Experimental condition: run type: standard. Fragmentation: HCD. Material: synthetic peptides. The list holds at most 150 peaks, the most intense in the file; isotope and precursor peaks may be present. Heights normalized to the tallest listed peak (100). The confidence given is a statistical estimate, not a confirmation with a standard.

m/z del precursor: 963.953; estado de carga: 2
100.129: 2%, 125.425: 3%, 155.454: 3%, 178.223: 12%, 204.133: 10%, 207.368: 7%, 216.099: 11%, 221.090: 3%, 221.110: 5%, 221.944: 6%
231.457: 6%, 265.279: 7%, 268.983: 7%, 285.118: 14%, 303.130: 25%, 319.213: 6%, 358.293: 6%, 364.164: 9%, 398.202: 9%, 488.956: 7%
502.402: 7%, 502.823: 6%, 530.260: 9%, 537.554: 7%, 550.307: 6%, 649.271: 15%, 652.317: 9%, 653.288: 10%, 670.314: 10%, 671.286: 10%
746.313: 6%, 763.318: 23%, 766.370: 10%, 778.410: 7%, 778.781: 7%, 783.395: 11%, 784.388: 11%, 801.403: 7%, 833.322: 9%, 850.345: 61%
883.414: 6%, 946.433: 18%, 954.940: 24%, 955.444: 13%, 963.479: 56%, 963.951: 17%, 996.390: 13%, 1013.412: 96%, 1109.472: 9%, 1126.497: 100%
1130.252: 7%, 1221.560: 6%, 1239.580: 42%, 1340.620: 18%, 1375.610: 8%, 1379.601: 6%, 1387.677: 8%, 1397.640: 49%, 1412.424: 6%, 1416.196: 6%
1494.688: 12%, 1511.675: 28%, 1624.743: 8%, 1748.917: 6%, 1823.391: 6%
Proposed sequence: TNSLNGTILYSNGNNC[Carbamidomethyl]GK 99%
Modified residues: carbamidomethylation on C16
Theoretical neutral mass: 1925.8901 Da
Explained intensity: 70%
Measured neutral mass: 1925.891 Da
Residues the ladder does not order: T1-N2, G13-N15, G17-K18
Peaks accounted for: y2 (204.133) | b2 (216.099) | b3-H2O (285.118) | b3 (303.130) | y3 (364.164) | b4-H2O (398.202) | b5 (530.260) | y6 (649.271) | b7-H2O (670.314) | b7-NH3 (671.286) | y7 (763.318) | b8-H2O (783.395) | b8-NH3 (784.388) | b8 (801.403) | y8-NH3 (833.322) | y8 (850.345) | prec-H2O(2+) (954.940) | prec-H2O(2+) M+1 (955.444) | prec(2+) (963.951) | y9-NH3 (996.390) | y9 (1013.412) | y10-NH3 (1109.472) | y10 (1126.497) | y11-H2O (1221.560) | y11 (1239.580) | y12 (1340.620) | y13 (1397.640) | y14-NH3 (1494.688) | y14 (1511.675) | y15 (1624.743)